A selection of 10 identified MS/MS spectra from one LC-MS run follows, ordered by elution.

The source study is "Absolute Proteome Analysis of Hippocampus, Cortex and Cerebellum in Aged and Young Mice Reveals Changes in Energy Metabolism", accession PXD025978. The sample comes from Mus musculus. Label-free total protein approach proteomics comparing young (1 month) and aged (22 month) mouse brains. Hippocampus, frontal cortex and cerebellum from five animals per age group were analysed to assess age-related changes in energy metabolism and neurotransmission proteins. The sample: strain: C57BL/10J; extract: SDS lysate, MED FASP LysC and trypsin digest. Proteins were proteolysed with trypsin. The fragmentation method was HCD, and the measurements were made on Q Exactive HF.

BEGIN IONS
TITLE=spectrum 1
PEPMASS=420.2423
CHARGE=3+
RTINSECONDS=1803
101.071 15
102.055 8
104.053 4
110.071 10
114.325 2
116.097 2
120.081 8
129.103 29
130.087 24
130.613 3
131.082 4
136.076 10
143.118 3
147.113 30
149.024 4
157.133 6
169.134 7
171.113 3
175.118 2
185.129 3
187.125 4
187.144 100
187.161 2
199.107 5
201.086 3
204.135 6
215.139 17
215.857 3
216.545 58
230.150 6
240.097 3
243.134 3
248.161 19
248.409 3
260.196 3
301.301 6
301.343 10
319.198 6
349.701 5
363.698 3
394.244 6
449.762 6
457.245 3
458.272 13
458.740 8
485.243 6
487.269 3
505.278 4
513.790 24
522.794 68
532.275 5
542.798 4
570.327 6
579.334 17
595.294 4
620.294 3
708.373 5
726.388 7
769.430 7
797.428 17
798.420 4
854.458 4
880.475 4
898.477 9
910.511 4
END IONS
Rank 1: TLEQARQLATK (confidence 99%)
PTMs: none
Share of listed intensity explained: 60%
Bonds covered: 7 of 10
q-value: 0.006
Neutral mass: 1257.705 Da
Peak assignments: 147.11 is y1 +K, 248.16 is y2 +T, 319.20 is y3 +A, 394.24 is y7²⁺, 458.27 is y8²⁺ +Q, 522.79 is y9²⁺ +E, 579.33 is y10²⁺ +L, 215.14 is b2 +TL, 129.10 is y1-H2O, 130.09 is y1-NH3, 230.15 is y2-H2O, 449.76 is y8-NH3²⁺, 513.79 is y9-H2O²⁺, 570.33 is y10-H2O²⁺, 187.14 is a2, 157.13 is internal LA-CO, 185.13 is internal LA, 243.13 is internal LE, 485.24 is internal EQAR, 101.07 is immonium Q, 102.06 is immonium E

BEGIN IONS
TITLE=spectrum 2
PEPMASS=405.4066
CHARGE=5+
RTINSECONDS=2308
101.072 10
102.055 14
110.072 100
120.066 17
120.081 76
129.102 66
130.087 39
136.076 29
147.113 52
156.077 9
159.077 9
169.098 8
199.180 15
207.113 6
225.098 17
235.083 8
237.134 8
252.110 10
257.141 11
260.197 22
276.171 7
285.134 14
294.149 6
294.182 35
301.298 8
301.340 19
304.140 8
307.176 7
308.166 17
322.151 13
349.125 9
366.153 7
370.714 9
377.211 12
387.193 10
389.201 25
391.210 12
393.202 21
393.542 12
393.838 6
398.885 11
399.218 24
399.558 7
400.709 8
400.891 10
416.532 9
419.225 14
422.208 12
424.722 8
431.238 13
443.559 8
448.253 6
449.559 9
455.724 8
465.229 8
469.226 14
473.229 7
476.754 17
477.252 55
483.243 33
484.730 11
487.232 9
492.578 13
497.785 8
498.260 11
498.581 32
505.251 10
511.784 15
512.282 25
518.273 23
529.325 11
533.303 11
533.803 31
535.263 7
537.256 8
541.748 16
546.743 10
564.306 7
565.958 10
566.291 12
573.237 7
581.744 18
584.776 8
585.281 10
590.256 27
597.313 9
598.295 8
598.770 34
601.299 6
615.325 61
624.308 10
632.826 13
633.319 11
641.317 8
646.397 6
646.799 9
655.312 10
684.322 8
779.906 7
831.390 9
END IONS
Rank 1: VNNHFFHRENLPSHFK (confidence 99%)
PTMs: none
Share of listed intensity explained: 42%
Bonds covered: 9 of 15
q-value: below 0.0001
Neutral mass: 2021.997 Da
Peak assignments: 147.11 is y1 +K, 294.18 is y2 +F, 431.24 is y3 +H, 518.27 is y4 +S, 615.33 is y5 +P, 308.17 is y5²⁺, 564.31 is y9²⁺, 632.83 is y10²⁺ +H, 779.91 is y12²⁺ +FF, 565.96 is y13³⁺ +H, 465.23 is b4, 129.10 is y1-H2O, 130.09 is y1-NH3, 276.17 is y2-H2O, 597.31 is y5-H2O, 598.30 is y5-NH3, 477.25 is y8-H2O²⁺, 624.31 is y10-NH3²⁺, 304.14 is internal PSH-H2O, 322.15 is internal PSH, 366.15 is internal NNH, 537.26 is internal HREN, 102.06 is immonium E, 110.07 is immonium H, 120.08 is immonium F, 566.29 is y13³⁺ M+1

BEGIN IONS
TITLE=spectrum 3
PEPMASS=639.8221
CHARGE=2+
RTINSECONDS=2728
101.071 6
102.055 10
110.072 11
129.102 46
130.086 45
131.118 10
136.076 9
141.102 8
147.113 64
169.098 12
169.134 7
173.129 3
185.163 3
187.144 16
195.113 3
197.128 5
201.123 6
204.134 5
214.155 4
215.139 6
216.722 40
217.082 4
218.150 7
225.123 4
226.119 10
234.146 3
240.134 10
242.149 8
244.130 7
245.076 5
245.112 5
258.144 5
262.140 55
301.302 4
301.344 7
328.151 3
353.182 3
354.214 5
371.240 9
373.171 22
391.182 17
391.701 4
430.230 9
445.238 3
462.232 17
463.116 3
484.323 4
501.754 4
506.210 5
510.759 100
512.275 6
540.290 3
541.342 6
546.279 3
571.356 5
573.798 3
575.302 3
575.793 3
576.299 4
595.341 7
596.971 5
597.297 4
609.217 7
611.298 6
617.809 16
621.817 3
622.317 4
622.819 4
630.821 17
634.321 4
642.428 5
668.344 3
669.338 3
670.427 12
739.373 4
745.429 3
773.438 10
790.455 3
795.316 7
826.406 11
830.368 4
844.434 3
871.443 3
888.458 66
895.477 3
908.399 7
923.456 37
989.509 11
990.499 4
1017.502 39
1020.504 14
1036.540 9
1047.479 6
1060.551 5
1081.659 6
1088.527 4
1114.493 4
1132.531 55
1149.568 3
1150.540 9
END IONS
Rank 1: TLRISVCDEDK (confidence 99%)
PTMs: none
Share of listed intensity explained: 52%
Bonds covered: 9 of 10
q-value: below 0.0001
Neutral mass: 1277.630 Da
Peak assignments: 147.11 is y1 +K, 262.14 is y2 +D, 391.18 is y3 +E, 506.21 is y4 +D, 609.22 is y5 +C, 795.32 is y7 +SV, 908.40 is y8 +I, 215.14 is b2 +TL, 371.24 is b3 +R, 484.32 is b4 +I, 571.36 is b5 +S, 670.43 is b6 +V, 773.44 is b7 +C, 888.46 is b8 +D, 1017.50 is b9 +E, 1132.53 is b10 +D, 129.10 is y1-H2O, 130.09 is y1-NH3, 244.13 is y2-H2O, 245.11 is y2-NH3, 373.17 is y3-H2O, 1047.48 is y9-NH3, 197.13 is b2-H2O, 354.21 is b3-NH3, 871.44 is b8-NH3, 187.14 is a2, 642.43 is a6, 989.51 is a9, 630.82 is precursor-H2O²⁺, 173.13 is internal IS-CO, 201.12 is internal IS, 217.08 is internal DE-CO, 245.08 is internal DE, 102.06 is immonium E

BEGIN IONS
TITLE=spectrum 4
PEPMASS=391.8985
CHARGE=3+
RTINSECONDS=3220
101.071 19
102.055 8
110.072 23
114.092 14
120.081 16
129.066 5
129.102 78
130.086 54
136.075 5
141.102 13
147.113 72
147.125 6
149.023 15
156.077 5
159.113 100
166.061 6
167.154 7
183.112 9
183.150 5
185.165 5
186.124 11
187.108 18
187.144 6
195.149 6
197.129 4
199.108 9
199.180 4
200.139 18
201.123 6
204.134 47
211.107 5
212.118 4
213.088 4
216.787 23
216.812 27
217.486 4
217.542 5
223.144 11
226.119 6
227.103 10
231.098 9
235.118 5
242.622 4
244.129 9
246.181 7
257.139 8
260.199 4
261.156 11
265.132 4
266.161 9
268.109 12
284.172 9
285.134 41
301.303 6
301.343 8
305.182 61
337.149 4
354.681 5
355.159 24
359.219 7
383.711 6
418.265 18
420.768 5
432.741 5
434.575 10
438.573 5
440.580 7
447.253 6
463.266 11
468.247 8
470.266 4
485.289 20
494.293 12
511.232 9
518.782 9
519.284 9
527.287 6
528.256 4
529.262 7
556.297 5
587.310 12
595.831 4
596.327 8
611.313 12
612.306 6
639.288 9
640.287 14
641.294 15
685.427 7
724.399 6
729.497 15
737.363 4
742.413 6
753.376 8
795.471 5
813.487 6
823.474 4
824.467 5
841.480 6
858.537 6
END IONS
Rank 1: SVEETLRLVK (confidence 99%)
PTMs: none
Share of listed intensity explained: 31%
Bonds covered: 5 of 9
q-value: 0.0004
Neutral mass: 1172.674 Da
Peak assignments: 147.11 is y1 +K, 246.18 is y2 +V, 729.50 is y6, 858.54 is y7 +E, 494.29 is y8²⁺ +E, 187.11 is b2 +SV, 129.10 is y1-H2O, 130.09 is y1-NH3, 420.77 is y7-H2O²⁺, 485.29 is y8-H2O²⁺, 159.11 is a2, 102.06 is immonium E

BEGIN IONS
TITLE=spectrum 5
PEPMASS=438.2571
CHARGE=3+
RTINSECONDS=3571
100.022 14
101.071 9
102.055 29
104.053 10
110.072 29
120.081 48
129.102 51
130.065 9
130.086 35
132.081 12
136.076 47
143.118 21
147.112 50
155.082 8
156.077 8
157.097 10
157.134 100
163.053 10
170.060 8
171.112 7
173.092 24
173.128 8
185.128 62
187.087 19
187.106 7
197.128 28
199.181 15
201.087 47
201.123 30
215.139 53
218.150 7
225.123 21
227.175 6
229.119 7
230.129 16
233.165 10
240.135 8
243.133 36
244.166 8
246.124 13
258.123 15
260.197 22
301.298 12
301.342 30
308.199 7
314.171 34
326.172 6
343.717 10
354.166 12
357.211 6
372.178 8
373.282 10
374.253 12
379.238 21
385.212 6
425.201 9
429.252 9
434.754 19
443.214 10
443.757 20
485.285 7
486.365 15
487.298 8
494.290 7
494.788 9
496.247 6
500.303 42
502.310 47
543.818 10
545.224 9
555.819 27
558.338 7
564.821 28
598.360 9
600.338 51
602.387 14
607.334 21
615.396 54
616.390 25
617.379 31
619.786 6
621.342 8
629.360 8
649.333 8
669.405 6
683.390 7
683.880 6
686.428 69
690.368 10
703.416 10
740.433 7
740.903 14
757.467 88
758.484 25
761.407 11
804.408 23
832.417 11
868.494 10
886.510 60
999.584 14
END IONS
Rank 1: LAELEAALQRAK (confidence 99%)
PTMs: none
Share of listed intensity explained: 60%
Bonds covered: 11 of 11
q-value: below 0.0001
Neutral mass: 1311.749 Da
Peak assignments: 147.11 is y1 +K, 218.15 is y2 +A, 374.25 is y3 +R, 502.31 is y4 +Q, 615.40 is y5 +L, 308.20 is y5²⁺, 686.43 is y6 +A, 343.72 is y6²⁺, 757.47 is y7 +A, 379.24 is y7²⁺, 886.51 is y8 +E, 443.76 is y8²⁺, 999.58 is y9 +L, 500.30 is y9²⁺, 564.82 is y10²⁺ +E, 600.34 is y11²⁺ +A, 185.13 is b2 +LA, 314.17 is b3 +E, 129.10 is y1-H2O, 130.09 is y1-NH3, 201.12 is y2-NH3, 485.29 is y4-NH3, 598.36 is y5-NH3, 669.41 is y6-NH3, 740.43 is y7-NH3, 868.49 is y8-H2O, 434.75 is y8-H2O²⁺, 555.82 is y10-H2O²⁺, 157.13 is a2, 173.09 is internal AE-CO, 201.09 is internal AE, 215.14 is internal EL-CO, 225.12 is internal EL-H2O, 243.13 is internal EL, 354.17 is internal ELE-H2O, 372.18 is internal ELE, 443.21 is internal AELE, 101.07 is immonium Q, 102.06 is immonium E

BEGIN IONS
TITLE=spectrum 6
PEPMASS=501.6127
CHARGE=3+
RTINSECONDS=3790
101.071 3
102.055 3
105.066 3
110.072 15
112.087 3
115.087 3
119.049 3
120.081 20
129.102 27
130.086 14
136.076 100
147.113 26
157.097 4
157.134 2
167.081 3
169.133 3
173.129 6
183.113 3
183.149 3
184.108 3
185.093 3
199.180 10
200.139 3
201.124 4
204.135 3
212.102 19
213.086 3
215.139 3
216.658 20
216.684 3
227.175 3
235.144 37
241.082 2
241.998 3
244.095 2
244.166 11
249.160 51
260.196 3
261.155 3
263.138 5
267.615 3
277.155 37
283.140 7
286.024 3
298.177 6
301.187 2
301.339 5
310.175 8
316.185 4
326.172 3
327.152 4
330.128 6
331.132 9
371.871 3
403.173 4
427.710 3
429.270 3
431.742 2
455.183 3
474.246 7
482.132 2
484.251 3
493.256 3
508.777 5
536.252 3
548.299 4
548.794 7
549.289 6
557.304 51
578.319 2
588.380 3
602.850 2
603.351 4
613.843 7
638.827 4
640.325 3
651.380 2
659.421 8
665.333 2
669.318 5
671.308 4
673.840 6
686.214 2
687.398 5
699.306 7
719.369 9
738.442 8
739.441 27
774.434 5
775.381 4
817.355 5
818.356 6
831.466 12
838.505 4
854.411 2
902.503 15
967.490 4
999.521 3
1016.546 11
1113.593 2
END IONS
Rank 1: YLIPNAGDATRAIK (confidence 90%)
PTMs: none
Share of listed intensity explained: 52%
Bonds covered: 9 of 13
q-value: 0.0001
Neutral mass: 1501.816 Da
Peak assignments: 147.11 is y1 +K, 260.20 is y2 +I, 588.38 is y5 +TRA, 659.42 is y6 +A, 831.47 is y8 +GD, 902.50 is y9 +A, 1016.55 is y10 +N, 508.78 is y10²⁺, 1113.59 is y11 +P, 557.30 is y11²⁺, 371.87 is y11³⁺, 613.84 is y12²⁺ +I, 277.16 is b2 +YL, 129.10 is y1-H2O, 130.09 is y1-NH3, 999.52 is y10-NH3, 548.30 is y11-H2O²⁺, 548.79 is y11-NH3²⁺, 249.16 is a2, 184.11 is internal PN-CO, 199.18 is internal LI-CO, 212.10 is internal PN, 227.18 is internal LI, 283.14 is internal PNA, 112.09 is immonium R-NH3, 136.08 is immonium Y

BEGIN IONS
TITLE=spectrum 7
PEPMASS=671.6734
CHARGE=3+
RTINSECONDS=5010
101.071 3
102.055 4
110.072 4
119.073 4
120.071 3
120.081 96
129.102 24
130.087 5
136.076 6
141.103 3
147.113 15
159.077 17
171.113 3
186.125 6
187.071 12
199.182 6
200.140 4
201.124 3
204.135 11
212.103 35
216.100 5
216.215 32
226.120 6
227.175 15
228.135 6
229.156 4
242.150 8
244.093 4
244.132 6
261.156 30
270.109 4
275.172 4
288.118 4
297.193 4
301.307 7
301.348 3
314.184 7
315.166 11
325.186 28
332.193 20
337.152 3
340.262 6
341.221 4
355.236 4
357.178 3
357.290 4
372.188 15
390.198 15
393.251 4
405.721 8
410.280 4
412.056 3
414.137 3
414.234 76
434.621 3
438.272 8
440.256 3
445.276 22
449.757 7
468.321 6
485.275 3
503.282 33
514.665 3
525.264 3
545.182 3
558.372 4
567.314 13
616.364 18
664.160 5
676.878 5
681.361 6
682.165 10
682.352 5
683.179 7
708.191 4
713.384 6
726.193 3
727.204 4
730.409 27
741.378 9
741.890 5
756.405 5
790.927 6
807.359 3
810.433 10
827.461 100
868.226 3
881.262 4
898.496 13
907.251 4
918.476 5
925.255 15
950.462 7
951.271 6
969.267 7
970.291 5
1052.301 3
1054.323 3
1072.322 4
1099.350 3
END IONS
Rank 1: IGDM[+15.9949]VEFRGPSGLLSYAGK (confidence 99%)
PTMs: oxidation on M4
Share of listed intensity explained: 19%
Bonds covered: 8 of 18
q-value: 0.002
Neutral mass: 2011.998 Da
Peak assignments: 147.11 is y1 +K, 204.14 is y2 +G, 275.17 is y3 +A, 525.26 is y5 +SY, 676.88 is y13²⁺, 790.93 is y15²⁺ +VE, 950.46 is y18²⁺ +GDM[+15.9949], 171.11 is b2 +IG, 129.10 is y1-H2O, 130.09 is y1-NH3, 186.13 is y2-H2O, 102.06 is immonium E, 120.08 is immonium F, 136.08 is immonium Y

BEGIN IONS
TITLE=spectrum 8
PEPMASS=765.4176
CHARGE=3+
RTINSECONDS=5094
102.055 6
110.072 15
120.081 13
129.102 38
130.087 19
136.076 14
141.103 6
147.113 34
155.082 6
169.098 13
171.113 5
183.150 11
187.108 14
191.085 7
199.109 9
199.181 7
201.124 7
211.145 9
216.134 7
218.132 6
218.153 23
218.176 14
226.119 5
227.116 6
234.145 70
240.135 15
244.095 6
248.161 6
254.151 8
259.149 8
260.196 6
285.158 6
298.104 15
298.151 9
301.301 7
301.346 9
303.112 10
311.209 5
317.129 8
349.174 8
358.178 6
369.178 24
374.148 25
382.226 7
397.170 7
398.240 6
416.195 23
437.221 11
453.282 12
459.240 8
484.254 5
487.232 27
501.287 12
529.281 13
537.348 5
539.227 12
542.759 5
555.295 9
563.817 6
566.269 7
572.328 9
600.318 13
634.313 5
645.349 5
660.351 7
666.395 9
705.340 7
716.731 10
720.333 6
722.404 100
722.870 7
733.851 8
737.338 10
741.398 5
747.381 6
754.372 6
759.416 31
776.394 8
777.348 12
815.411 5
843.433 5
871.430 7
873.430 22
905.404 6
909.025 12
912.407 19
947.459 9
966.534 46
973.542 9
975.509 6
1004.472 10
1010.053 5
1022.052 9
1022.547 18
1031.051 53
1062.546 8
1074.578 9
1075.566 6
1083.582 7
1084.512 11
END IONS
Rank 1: EPRGIIPLENLSIREVEDSK (confidence 90%)
PTMs: none
Share of listed intensity explained: 37%
Bonds covered: 10 of 19
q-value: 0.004
Neutral mass: 2293.231 Da
Peak assignments: 147.11 is y1 +K, 234.15 is y2 +S, 349.17 is y3 +D, 975.51 is y8, 1062.55 is y9 +S, 645.35 is y11²⁺ +NL, 722.40 is y19³⁺, 666.40 is b6, 382.23 is b7²⁺ +P, 909.03 is b16²⁺, 973.54 is b17²⁺ +E, 1031.05 is b18²⁺ +D, 1074.58 is b19²⁺ +S, 129.10 is y1-H2O, 130.09 is y1-NH3, 216.13 is y2-H2O, 1022.05 is b18-H2O²⁺, 1022.55 is b18-NH3²⁺, 102.06 is a1, 199.11 is a2, 759.42 is precursor-H2O³⁺, 537.35 is internal PRGII

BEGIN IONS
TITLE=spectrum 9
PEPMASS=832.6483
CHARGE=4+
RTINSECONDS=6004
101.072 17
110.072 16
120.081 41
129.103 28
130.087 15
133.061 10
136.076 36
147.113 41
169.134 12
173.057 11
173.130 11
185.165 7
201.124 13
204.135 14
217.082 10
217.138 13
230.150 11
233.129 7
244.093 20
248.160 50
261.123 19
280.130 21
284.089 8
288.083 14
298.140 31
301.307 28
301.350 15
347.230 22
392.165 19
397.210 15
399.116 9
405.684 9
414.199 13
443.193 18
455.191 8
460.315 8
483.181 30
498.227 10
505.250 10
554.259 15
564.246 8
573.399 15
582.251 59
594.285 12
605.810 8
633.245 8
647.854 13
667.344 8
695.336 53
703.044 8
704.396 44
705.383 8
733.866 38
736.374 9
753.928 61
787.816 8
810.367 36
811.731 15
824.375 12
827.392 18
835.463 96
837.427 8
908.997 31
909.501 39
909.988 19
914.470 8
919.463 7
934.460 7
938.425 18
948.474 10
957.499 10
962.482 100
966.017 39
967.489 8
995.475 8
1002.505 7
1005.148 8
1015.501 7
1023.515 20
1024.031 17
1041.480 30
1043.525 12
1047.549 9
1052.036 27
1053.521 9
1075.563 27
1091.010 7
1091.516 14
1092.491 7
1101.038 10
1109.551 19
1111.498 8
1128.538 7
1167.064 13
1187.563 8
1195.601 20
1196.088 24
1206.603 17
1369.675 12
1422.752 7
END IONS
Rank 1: TDEHVIDQGDDGDNFYVIERGTYDILVTK (confidence 99%)
PTMs: none
Share of listed intensity explained: 58%
Bonds covered: 21 of 28
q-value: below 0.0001
Neutral mass: 3326.564 Da
Peak assignments: 147.11 is y1 +K, 248.16 is y2 +T, 347.23 is y3 +V, 460.32 is y4 +L, 573.40 is y5 +I, 647.85 is y11²⁺, 704.40 is y12²⁺ +I, 753.93 is y13²⁺ +V, 835.46 is y14²⁺ +Y, 909.00 is y15²⁺ +F, 966.02 is y16²⁺ +N, 1023.52 is y17²⁺ +D, 1052.04 is y18²⁺ +G, 1109.55 is y19²⁺ +D, 1167.06 is y20²⁺ +D, 1195.60 is y21²⁺ +G, 217.08 is b2 +TD, 483.18 is b4 +EH, 582.25 is b5 +V, 695.34 is b6 +I, 810.37 is b7 +D, 405.68 is b7²⁺, 938.43 is b8 +Q, 498.23 is b9²⁺ +G, 129.10 is y1-H2O, 130.09 is y1-NH3, 230.15 is y2-H2O, 957.50 is y16-NH3²⁺, 1043.53 is y18-NH3²⁺, 1101.04 is y19-NH3²⁺, 564.25 is b5-H2O, 633.25 is b12-NH3²⁺, 455.19 is a4, 554.26 is a5, 667.34 is a6, 173.06 is internal GD, 173.13 is internal VT-CO, 201.12 is internal VT, 244.09 is internal DQ, 288.08 is internal GDD, 414.20 is internal IDQG, 101.07 is immonium Q, 110.07 is immonium H, 120.08 is immonium F, 136.08 is immonium Y, 909.50 is y15²⁺ M+1

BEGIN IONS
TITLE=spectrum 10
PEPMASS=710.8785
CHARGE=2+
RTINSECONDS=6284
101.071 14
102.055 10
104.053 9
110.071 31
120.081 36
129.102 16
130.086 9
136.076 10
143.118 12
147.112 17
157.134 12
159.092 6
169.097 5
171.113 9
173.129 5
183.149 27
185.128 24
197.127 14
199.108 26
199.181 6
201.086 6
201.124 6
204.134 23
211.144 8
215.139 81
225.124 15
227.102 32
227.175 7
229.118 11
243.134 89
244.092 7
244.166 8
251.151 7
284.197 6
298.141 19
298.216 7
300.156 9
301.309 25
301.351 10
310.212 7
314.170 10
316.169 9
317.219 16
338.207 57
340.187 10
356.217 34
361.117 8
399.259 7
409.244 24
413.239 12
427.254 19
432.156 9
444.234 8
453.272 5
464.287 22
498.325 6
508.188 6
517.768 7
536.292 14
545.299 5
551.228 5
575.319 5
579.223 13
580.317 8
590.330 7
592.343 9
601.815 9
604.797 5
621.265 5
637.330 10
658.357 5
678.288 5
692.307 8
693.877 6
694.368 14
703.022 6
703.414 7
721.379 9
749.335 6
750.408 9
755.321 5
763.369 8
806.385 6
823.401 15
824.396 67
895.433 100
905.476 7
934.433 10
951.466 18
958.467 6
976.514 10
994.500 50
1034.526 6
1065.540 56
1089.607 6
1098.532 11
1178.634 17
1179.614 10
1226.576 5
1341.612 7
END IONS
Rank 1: ELLAVACEQFLGK (confidence 99%)
PTMs: none
Share of listed intensity explained: 57%
Bonds covered: 10 of 12
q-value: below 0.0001
Neutral mass: 1419.742 Da
Peak assignments: 147.11 is y1 +K, 204.13 is y2 +G, 317.22 is y3 +L, 464.29 is y4 +F, 592.34 is y5 +Q, 824.40 is y7 +CE, 895.43 is y8 +A, 994.50 is y9 +V, 1065.54 is y10 +A, 243.13 is b2 +EL, 356.22 is b3 +L, 427.25 is b4 +A, 129.10 is y1-H2O, 130.09 is y1-NH3, 575.32 is y5-NH3, 806.39 is y7-H2O, 225.12 is b2-H2O, 338.21 is b3-H2O, 409.24 is b4-H2O, 102.06 is a1, 215.14 is a2, 399.26 is a4, 143.12 is internal AV-CO, 157.13 is internal LA-CO, 171.11 is internal AV, 185.13 is internal LA, 199.18 is internal LL-CO, 227.18 is internal LL, 284.20 is internal LAV, 361.12 is internal CEQ, 432.16 is internal ACEQ, 508.19 is internal CEQF, 101.07 is immonium Q, 120.08 is immonium F